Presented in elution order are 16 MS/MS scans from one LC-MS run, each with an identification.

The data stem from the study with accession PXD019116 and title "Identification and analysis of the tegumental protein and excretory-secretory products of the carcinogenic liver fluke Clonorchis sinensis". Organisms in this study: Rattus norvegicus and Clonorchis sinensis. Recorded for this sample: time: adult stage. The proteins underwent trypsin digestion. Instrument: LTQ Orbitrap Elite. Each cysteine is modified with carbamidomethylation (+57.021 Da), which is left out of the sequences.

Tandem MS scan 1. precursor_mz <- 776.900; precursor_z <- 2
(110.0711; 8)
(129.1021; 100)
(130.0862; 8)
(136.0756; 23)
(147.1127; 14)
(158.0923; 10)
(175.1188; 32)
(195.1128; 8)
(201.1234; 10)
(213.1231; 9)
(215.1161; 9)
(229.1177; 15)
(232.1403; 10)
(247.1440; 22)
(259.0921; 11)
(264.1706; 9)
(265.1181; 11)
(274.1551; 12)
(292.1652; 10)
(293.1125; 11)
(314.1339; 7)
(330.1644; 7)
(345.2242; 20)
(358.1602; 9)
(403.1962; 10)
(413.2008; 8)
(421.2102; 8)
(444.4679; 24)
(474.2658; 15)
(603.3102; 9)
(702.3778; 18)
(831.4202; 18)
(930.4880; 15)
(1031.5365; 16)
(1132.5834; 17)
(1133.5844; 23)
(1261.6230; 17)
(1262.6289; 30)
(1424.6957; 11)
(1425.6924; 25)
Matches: {"KYETTVEVEELGR": "99%"}
Mods: none
Matched intensity: 60%
Bonds covered: 12 of 12
Residues whose order the peaks leave open: none
Assigned peaks: 175.1188 y1, 232.1403 y2, 345.2242 y3, 474.2658 y4, 603.3102 y5, 702.3778 y6, 831.4202 y7, 930.4880 y8, 1031.5365 y9, 1132.5834 y10, 1261.6230 y11, 1424.6957 y12, 292.1652 b2, 421.2102 b3, 158.0923 y1-NH3, 215.1161 y2-NH3, 274.1551 b2-H2O, 403.1962 b3-H2O, 264.1706 a2, 201.1234 internal TV, 229.1177 internal VE, 259.0921 internal EE, 265.1181 internal YE-CO, 293.1125 internal YE, 330.1644 internal TVE, 358.1602 internal EVE, 136.0756 Imm-Y, 1133.5844 y10 isotope

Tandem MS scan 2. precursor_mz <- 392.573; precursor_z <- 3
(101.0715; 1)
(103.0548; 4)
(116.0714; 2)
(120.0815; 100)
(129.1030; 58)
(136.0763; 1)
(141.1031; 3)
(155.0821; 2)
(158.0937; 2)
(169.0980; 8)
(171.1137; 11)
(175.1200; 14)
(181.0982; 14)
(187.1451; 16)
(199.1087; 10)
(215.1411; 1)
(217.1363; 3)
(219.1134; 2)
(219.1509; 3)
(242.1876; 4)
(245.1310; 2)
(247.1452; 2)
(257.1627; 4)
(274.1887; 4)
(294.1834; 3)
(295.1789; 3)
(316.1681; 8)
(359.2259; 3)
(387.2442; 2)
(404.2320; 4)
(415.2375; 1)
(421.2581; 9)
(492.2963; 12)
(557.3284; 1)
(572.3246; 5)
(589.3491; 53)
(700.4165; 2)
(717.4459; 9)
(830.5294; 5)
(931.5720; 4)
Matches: {"FPTLKPAFVR": "99%"}
Mods: none
Matched intensity: 82%
Bonds covered: 8 of 9
Residues whose order the peaks leave open: F1-P2
Assigned peaks: 175.1200 y1, 274.1887 y2, 421.2581 y3, 492.2963 y4, 589.3491 y5, 295.1789 y5 2+, 717.4459 y6, 359.2259 y6 2+, 830.5294 y7, 931.5720 y8, 245.1310 b2, 294.1834 b5 2+, 158.0937 y1-NH3, 257.1627 y2-NH3, 404.2320 y3-NH3, 572.3246 y5-NH3, 700.4165 y6-NH3, 217.1363 a2, 141.1031 internal PA-CO, 169.0980 internal PA, 171.1137 internal PT-CO, 181.0982 internal PT-H2O, 187.1451 internal TL-CO, 199.1087 internal PT, 215.1411 internal TL, 219.1134 internal AF, 219.1509 internal FV-CO, 242.1876 internal LK, 247.1452 internal FV, 316.1681 internal PAF, 415.2375 internal PAFV, 120.0815 Imm-F

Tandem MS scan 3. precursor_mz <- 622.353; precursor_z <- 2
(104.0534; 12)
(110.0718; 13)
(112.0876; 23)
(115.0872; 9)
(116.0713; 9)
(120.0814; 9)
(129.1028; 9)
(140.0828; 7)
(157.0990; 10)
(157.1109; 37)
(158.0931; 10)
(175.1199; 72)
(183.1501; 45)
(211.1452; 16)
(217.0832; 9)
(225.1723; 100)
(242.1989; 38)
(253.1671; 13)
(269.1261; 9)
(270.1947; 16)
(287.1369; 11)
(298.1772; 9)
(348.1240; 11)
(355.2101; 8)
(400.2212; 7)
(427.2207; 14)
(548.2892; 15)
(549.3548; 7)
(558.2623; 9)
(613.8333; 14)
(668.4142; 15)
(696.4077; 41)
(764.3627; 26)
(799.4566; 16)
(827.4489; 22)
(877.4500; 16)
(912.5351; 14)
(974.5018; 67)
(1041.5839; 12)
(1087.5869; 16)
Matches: {"RIPLSEMLER": "99%"}
Mods: none
Matched intensity: 74%
Bonds covered: 7 of 9
Residues whose order the peaks leave open: S5-E6, L8-E9
Assigned peaks: 175.1199 y1, 548.2892 y4, 764.3627 y6, 877.4500 y7, 974.5018 y8, 1087.5869 y9, 270.1947 b2, 696.4077 b6, 827.4489 b7, 157.1109 y1-H2O, 158.0931 y1-NH3, 287.1369 y2-NH3, 400.2212 y3-NH3, 253.1671 b2-NH3, 549.3548 b5-H2O, 242.1989 a2, 668.4142 a6, 799.4566 a7, 613.8333 p-NH3 2+, 183.1501 internal IP-CO, 211.1452 internal IP, 217.0832 internal SE, 298.1772 internal PLS, 348.1240 internal SEM, 427.2207 internal PLSE, 558.2623 internal PLSEM, 104.0534 Imm-M, 112.0876 Imm-R-NH3

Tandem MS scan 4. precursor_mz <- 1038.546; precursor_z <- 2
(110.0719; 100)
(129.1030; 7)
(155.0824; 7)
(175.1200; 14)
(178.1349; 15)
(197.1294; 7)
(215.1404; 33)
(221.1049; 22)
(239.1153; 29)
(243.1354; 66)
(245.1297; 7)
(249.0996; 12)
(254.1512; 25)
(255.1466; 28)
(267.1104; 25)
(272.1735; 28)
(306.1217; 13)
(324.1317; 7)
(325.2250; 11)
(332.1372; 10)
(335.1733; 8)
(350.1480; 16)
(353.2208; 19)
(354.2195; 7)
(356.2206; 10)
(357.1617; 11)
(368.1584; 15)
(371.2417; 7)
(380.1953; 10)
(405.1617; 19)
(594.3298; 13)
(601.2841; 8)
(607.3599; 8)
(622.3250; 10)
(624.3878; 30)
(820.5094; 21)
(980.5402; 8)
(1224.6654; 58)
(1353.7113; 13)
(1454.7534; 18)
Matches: {"LELEHTEPFCPVPGVVPR": "99%"}
Mods: only the fixed ones
Matched intensity: 91%
Bonds covered: 11 of 17
Organism: Clonorchis sinensis
Residues whose order the peaks leave open: L1-E2, E4-H5, P8-F9, P11-V12, P13-V15
Assigned peaks: 175.1200 y1, 272.1735 y2, 371.2417 y3, 624.3878 y6, 820.5094 y8, 980.5402 y9, 1224.6654 y11, 1353.7113 y12, 1454.7534 y13, 243.1354 b2, 356.2206 b3, 622.3250 b5, 255.1466 y2-NH3, 354.2195 y3-NH3, 607.3599 y6-NH3, 215.1404 a2, 594.3298 a5, 155.0824 internal PG, 197.1294 internal PV, 221.1049 internal HT-H2O, 239.1153 internal HT, 245.1297 internal PF, 249.0996 internal EH-H2O, 254.1512 internal VPG, 267.1104 internal EH, 350.1480 internal EHT-H2O, 353.2208 internal VPGV, 357.1617 internal CPV, 368.1584 internal EHT, 380.1953 internal LEH, 405.1617 internal PFC, 601.2841 internal PFCPV, 110.0719 Imm-H

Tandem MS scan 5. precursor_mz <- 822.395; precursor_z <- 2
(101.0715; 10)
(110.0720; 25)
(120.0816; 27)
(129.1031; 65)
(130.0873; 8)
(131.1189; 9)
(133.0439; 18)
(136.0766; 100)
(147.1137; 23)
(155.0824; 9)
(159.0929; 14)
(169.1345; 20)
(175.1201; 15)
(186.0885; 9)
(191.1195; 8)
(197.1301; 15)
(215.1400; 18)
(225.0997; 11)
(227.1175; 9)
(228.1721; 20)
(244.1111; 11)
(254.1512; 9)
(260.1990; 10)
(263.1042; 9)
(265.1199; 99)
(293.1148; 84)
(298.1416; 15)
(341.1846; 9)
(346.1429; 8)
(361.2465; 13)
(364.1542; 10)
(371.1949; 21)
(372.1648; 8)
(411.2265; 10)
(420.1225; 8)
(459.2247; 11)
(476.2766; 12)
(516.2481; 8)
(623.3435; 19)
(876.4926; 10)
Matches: {"YEICSDGPVFDTLK": "99%"}
Mods: only the fixed ones
Matched intensity: 74%
Bonds covered: 7 of 13
Residues whose order the peaks leave open: Y1-E2, I3-D6, G7-V9
Assigned peaks: 147.1137 y1, 260.1990 y2, 361.2465 y3, 476.2766 y4, 623.3435 y5, 876.4926 y8, 293.1148 b2, 129.1031 y1-H2O, 130.0873 y1-NH3, 265.1199 a2, 155.0824 internal GP, 169.1345 internal PV-CO, 197.1301 internal PV, 215.1400 internal TL, 254.1512 internal GPV, 263.1042 internal FD, 346.1429 internal FDT-H2O, 364.1542 internal FDT, 420.1225 internal CSDG, 459.2247 internal PVFD, 120.0816 Imm-F, 133.0439 Imm-C(cam), 136.0766 Imm-Y

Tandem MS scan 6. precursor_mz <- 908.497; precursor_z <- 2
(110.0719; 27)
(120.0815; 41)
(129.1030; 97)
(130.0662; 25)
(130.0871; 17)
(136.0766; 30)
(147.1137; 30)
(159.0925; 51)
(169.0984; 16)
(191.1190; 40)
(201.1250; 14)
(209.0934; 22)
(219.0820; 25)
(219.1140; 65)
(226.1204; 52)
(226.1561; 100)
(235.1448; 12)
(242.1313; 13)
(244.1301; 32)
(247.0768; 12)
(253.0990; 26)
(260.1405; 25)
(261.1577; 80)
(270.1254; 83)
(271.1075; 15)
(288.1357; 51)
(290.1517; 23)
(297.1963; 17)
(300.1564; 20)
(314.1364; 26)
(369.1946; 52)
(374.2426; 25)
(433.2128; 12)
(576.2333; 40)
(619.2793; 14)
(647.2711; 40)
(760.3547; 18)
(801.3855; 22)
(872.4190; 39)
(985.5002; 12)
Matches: {"WTVAPKPTDFDAIINK": "90%"}
Mods: none
Matched intensity: 52%
Bonds covered: 4 of 15
Organism: Clonorchis sinensis
Residues whose order the peaks leave open: W1-T2, V3-I13
Assigned peaks: 147.1137 y1, 261.1577 y2, 374.2426 y3, 288.1357 b2, 129.1030 y1-H2O, 130.0871 y1-NH3, 244.1301 y2-NH3, 270.1254 b2-H2O, 369.1946 b3-H2O, 260.1405 a2, 300.1564 internal DAI, 314.1364 internal PTD, 576.2333 internal PTDFD, 647.2711 internal PTDFDA, 120.0815 Imm-F, 159.0925 Imm-W

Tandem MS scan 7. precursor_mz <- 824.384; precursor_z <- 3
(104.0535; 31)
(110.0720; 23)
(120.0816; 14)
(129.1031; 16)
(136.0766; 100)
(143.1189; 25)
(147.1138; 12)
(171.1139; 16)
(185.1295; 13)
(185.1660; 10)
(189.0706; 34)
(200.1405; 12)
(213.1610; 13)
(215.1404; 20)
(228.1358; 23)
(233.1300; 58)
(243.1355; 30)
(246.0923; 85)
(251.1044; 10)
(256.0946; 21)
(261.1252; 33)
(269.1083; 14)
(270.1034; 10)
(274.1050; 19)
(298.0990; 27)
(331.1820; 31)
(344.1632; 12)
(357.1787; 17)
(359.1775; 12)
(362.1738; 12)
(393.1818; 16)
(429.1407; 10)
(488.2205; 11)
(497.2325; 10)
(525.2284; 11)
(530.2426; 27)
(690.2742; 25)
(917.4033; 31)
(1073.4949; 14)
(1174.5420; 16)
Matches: {"MGGLELASDYPYTGVGGICHMDK": "99%"}
Mods: only the fixed ones
Matched intensity: 91%
Bonds covered: 11 of 22
Residues whose order the peaks leave open: M1-G2, L6-Y12, G14-V15, G16-I18, M21-D22
Assigned peaks: 147.1138 y1, 393.1818 y3, 530.2426 y4, 690.2742 y5, 917.4033 y8, 1073.4949 y10, 1174.5420 y11, 189.0706 b2, 246.0923 b3, 359.1775 b4, 488.2205 b5, 129.1031 y1-H2O, 331.1820 a4, 143.1189 internal GL-CO, 171.1139 internal GL, 185.1295 internal LA, 215.1404 internal LE-CO, 228.1358 internal GGL, 233.1300 internal YP-CO, 243.1355 internal LE, 256.0946 internal ASD-H2O, 261.1252 internal YP, 269.1083 internal HM, 270.1034 internal CH-CO, 274.1050 internal ASD, 298.0990 internal CH, 344.1632 internal PYT-H2O, 357.1787 internal GGLE, 362.1738 internal PYT, 429.1407 internal CHM, 104.0535 Imm-M, 110.0720 Imm-H, 136.0766 Imm-Y

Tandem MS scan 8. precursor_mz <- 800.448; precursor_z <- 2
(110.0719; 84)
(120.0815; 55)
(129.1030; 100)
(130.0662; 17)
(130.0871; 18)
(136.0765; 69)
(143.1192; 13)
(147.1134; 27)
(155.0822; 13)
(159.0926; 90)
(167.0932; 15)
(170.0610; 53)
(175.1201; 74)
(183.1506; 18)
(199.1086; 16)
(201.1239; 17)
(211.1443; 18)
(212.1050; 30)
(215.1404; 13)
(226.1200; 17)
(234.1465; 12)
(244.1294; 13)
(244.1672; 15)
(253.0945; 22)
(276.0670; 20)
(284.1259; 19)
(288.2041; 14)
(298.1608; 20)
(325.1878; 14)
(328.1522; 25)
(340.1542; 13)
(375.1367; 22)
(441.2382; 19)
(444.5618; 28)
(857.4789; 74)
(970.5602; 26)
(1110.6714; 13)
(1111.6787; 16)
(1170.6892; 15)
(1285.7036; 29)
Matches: {"WKDSLLPTEILER": "90%"}
Mods: none
Matched intensity: 31%
Bonds covered: 5 of 12
Residues whose order the peaks leave open: W1-K2, S4-L5, P7-E12
Assigned peaks: 175.1201 y1, 857.4789 y7, 970.5602 y8, 1170.6892 y10, 1285.7036 y11, 298.1608 b2-NH3, 328.1522 internal PTE, 441.2382 internal LPTE, 159.0926 Imm-W

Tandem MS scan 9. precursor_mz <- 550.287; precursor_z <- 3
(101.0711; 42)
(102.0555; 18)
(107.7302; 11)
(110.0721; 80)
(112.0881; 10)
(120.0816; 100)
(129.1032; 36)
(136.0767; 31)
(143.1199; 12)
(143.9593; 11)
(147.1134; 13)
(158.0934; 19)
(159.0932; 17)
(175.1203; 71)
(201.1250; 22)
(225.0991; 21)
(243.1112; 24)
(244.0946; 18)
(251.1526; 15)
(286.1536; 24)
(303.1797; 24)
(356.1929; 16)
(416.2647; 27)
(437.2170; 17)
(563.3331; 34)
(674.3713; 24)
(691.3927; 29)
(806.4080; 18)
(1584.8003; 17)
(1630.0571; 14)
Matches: {"QNLSTADIDQFLQR": "99%"}
Mods: none
Matched intensity: 62%
Bonds covered: 7 of 13
Organism: Clonorchis sinensis
Residues whose order the peaks leave open: Q1-N2, S4-D9
Assigned peaks: 175.1203 y1, 303.1797 y2, 416.2647 y3, 563.3331 y4, 691.3927 y5, 243.1112 b2, 356.1929 b3, 158.0934 y1-NH3, 286.1536 y2-NH3, 674.3713 y5-NH3, 225.0991 b2-H2O, 101.0711 a1, 201.1250 internal LS, 244.0946 internal DQ, 112.0881 Imm-R-NH3, 120.0816 Imm-F

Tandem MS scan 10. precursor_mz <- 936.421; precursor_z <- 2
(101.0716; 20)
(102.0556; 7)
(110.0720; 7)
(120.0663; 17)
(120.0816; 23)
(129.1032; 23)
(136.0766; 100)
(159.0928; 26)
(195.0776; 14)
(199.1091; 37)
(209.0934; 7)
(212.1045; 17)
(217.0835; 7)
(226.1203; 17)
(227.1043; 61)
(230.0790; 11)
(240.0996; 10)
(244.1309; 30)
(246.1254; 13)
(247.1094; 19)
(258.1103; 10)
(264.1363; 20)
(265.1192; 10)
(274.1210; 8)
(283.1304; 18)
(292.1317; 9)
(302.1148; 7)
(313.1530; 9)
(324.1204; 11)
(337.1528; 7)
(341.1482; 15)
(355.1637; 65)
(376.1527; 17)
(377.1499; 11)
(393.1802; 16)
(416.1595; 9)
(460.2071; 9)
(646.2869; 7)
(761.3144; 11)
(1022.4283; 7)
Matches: {"DKSEWDNFVNPEQYT": "99%"}
Mods: none
Matched intensity: 80%
Bonds covered: 7 of 14
Organism: Clonorchis sinensis
Residues whose order the peaks leave open: D1-K2, S3-E4, N7-F8, V9-Q13
Assigned peaks: 120.0663 y1, 283.1304 y2, 244.1309 b2, 460.2071 b4, 646.2869 b5, 761.3144 b6, 1022.4283 b8, 102.0556 y1-H2O, 265.1192 y2-H2O, 393.1802 y3-H2O, 226.1203 b2-H2O, 227.1043 b2-NH3, 313.1530 b3-H2O, 212.1045 internal NP, 217.0835 internal SE, 230.0790 internal DN, 240.0996 internal EQ-H2O, 258.1103 internal EQ, 264.1363 internal QY-CO, 274.1210 internal WD-CO, 292.1317 internal QY, 302.1148 internal WD, 337.1528 internal PEQ-H2O, 341.1482 internal NPE, 355.1637 internal PEQ, 377.1499 internal DNF, 416.1595 internal WDN, 101.0716 Imm-Q, 120.0816 Imm-F, 136.0766 Imm-Y, 159.0928 Imm-W

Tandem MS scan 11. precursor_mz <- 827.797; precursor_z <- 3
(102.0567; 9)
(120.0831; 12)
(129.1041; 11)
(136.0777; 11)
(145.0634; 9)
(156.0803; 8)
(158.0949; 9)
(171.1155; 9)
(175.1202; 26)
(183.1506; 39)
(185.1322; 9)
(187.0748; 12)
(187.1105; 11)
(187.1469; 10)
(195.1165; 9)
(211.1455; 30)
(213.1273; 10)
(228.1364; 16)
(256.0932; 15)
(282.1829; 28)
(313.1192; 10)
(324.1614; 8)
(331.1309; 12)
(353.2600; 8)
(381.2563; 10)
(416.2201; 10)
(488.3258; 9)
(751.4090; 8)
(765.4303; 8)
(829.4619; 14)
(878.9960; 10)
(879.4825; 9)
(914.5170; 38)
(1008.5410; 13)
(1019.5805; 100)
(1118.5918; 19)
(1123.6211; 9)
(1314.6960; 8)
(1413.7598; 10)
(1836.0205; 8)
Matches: {"GSEGLPIAVQVVGRPFQEETVLR": "90%"}
Mods: none
Matched intensity: 74%
Bonds covered: 10 of 22
Residues whose order the peaks leave open: G1-S2, E3-G4, P6-I7, V11-R14, P15-E19, T20-L22
Assigned peaks: 175.1202 y1, 488.3258 y4, 1118.5918 y9, 765.4303 y13 2+, 829.4619 y14 2+, 878.9960 y15 2+, 914.5170 y16 2+, 1019.5805 y18 2+, 145.0634 b2, 331.1309 b4, 158.0949 y1-NH3, 1314.6960 y11-NH3, 1413.7598 y12-NH3, 256.0932 b3-H2O, 313.1192 b4-H2O, 171.1155 internal GL, 183.1506 internal LP-CO, 187.0748 internal EG, 211.1455 internal LP, 228.1364 internal VQ, 282.1829 internal PIA, 102.0567 Imm-E, 120.0831 Imm-F

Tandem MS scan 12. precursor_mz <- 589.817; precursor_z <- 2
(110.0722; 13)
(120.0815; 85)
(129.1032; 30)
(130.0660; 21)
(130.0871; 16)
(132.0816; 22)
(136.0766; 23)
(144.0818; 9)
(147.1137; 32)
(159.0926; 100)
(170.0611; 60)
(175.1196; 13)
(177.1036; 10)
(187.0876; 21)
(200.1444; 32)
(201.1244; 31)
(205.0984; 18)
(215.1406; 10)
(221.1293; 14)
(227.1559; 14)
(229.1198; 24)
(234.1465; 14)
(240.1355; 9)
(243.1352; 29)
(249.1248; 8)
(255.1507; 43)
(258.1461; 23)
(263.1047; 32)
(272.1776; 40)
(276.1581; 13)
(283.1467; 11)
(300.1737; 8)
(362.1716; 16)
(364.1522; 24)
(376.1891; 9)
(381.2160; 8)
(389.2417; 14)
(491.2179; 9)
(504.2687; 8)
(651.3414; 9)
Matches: {"WLEVFDLEK": "99%"}
Mods: none
Matched intensity: 44%
Bonds covered: 6 of 8
Organism: Clonorchis sinensis
Residues whose order the peaks leave open: W1-L2, E3-V4
Assigned peaks: 147.1137 y1, 276.1581 y2, 389.2417 y3, 504.2687 y4, 651.3414 y5, 300.1737 b2, 129.1032 y1-H2O, 130.0871 y1-NH3, 258.1461 y2-H2O, 272.1776 a2, 362.1716 internal VFD, 376.1891 internal EVF, 491.2179 internal EVFD, 120.0815 Imm-F, 159.0926 Imm-W

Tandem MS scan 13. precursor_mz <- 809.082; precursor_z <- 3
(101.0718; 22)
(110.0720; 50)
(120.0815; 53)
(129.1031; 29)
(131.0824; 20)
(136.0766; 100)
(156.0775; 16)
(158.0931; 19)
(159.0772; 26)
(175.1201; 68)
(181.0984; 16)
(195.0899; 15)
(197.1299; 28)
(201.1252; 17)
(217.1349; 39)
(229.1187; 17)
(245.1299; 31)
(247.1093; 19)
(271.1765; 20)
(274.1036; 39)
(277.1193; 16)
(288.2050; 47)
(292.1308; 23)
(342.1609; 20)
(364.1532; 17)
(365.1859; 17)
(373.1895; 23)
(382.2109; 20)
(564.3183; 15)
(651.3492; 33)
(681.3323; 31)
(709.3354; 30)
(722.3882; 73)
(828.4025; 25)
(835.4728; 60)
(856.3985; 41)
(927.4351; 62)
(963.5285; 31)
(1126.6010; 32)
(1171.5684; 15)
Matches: {"SADLQGHFAPFQYQLASFEIR": "99%"}
Mods: none
Matched intensity: 89%
Bonds covered: 14 of 20
Residues whose order the peaks leave open: S1-A2, L4-H7, P10-F11, F18-E19
Assigned peaks: 175.1201 y1, 288.2050 y2, 564.3183 y4, 651.3492 y5, 722.3882 y6, 835.4728 y7, 963.5285 y8, 1126.6010 y9, 159.0772 b2, 274.1036 b3, 709.3354 b7, 856.3985 b8, 927.4351 b9, 1171.5684 b11, 158.0931 y1-NH3, 271.1765 y2-NH3, 131.0824 a2, 681.3323 a7, 828.4025 a8, 195.0899 internal GH, 201.1252 internal DL-CO, 217.1349 internal PF-CO, 229.1187 internal DL, 245.1299 internal PF, 277.1193 internal FE, 292.1308 internal QY, 342.1609 internal GHF, 364.1532 internal SFE, 373.1895 internal PFQ, 101.0718 Imm-Q, 110.0720 Imm-H, 120.0815 Imm-F, 136.0766 Imm-Y

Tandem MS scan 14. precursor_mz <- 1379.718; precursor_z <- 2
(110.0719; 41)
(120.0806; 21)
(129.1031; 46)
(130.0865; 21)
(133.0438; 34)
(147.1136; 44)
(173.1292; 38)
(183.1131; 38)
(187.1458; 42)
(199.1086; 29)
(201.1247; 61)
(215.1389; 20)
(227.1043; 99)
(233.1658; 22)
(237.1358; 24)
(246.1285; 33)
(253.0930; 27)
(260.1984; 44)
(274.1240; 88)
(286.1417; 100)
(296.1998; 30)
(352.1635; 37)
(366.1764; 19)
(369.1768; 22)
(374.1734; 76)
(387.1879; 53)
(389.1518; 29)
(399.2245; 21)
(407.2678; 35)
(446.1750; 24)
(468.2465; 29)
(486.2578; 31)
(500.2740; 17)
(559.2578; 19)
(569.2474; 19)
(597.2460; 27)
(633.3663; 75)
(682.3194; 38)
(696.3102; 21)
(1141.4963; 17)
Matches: {"VTLGDLCLLACLDHVDKSDPEFLK": "90%"}
Mods: only the fixed ones
Matched intensity: 63%
Bonds covered: 6 of 23
Residues whose order the peaks leave open: V1-T2, L3-D5, L6-D19, P20-E21
Assigned peaks: 147.1136 y1, 260.1984 y2, 407.2678 y3, 633.3663 y5, 201.1247 b2, 486.2578 b5, 129.1031 y1-H2O, 130.0865 y1-NH3, 183.1131 b2-H2O, 296.1998 b3-H2O, 468.2465 b5-H2O, 173.1292 a2, 286.1417 internal LGD, 352.1635 internal DHV, 366.1764 internal LDH, 374.1734 internal PEF, 387.1879 internal TLGD, 389.1518 internal DLC, 399.2245 internal LGDL, 446.1750 internal GDLC, 110.0719 Imm-H, 120.0806 Imm-F, 133.0438 Imm-C(cam)

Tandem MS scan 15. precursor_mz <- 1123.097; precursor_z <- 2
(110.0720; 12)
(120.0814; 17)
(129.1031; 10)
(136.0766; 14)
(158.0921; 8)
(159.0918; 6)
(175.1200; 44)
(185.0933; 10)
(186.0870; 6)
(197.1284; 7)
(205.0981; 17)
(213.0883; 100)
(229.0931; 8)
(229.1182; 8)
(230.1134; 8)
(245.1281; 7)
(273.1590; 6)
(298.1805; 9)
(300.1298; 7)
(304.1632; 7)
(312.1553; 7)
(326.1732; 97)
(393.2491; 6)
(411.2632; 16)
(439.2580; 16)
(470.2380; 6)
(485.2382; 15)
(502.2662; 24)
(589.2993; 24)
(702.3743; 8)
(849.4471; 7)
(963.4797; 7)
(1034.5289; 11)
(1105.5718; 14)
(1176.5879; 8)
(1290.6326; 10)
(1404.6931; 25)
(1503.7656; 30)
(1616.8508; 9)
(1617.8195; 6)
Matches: {"FGVPDLIVNNAAANFISPTER": "99%"}
Mods: none
Matched intensity: 84%
Bonds covered: 15 of 20
Residues whose order the peaks leave open: F1-G2, P4-L6, P18-E20
Assigned peaks: 175.1200 y1, 502.2662 y4, 589.2993 y5, 702.3743 y6, 849.4471 y7, 963.4797 y8, 1034.5289 y9, 1105.5718 y10, 1176.5879 y11, 1290.6326 y12, 1404.6931 y13, 1503.7656 y14, 1616.8508 y15, 205.0981 b2, 304.1632 b3, 158.0921 y1-NH3, 485.2382 y4-NH3, 185.0933 internal SP, 186.0870 internal NA, 197.1284 internal VP, 213.0883 internal PD, 229.0931 internal NN, 229.1182 internal DL, 300.1298 internal NNA, 312.1553 internal VPD, 326.1732 internal PDL, 439.2580 internal PDLI, 120.0814 Imm-F

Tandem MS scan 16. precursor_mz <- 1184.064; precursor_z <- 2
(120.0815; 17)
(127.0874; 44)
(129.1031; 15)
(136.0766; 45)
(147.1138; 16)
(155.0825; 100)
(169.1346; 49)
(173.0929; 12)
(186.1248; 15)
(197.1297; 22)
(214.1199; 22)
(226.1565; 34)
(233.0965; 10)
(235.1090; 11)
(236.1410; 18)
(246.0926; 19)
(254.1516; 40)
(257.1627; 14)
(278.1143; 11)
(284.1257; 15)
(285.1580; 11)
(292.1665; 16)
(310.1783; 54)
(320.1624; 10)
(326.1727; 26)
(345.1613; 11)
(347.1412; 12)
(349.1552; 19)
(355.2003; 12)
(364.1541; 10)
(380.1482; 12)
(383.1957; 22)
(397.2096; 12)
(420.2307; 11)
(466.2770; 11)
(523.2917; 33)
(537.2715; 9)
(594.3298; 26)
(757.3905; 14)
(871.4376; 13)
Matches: {"GPVEATMNVYTDFANYAGGVYK": "90%"}
Mods: none
Matched intensity: 94%
Bonds covered: 9 of 21
Residues whose order the peaks leave open: G1-P2, A5-A14, G18-V20
Assigned peaks: 147.1138 y1, 310.1783 y2, 523.2917 y5, 594.3298 y6, 757.3905 y7, 871.4376 y8, 155.0825 b2, 254.1516 b3, 383.1957 b4, 129.1031 y1-H2O, 292.1665 y2-H2O, 236.1410 b3-H2O, 537.2715 b6-H2O, 127.0874 a2, 226.1565 a3, 355.2003 a4, 169.1346 internal PV-CO, 173.0929 internal AT, 186.1248 internal NV-CO, 197.1297 internal PV, 214.1199 internal NV, 233.0965 internal TM, 235.1090 internal YA, 246.0926 internal MN, 278.1143 internal NY, 285.1580 internal AGGV, 320.1624 internal GVY, 326.1727 internal PVE, 345.1613 internal MNV, 347.1412 internal TMN, 349.1552 internal ANY, 364.1541 internal TDF, 380.1482 internal YTD, 397.2096 internal PVEA, 120.0815 Imm-F, 136.0766 Imm-Y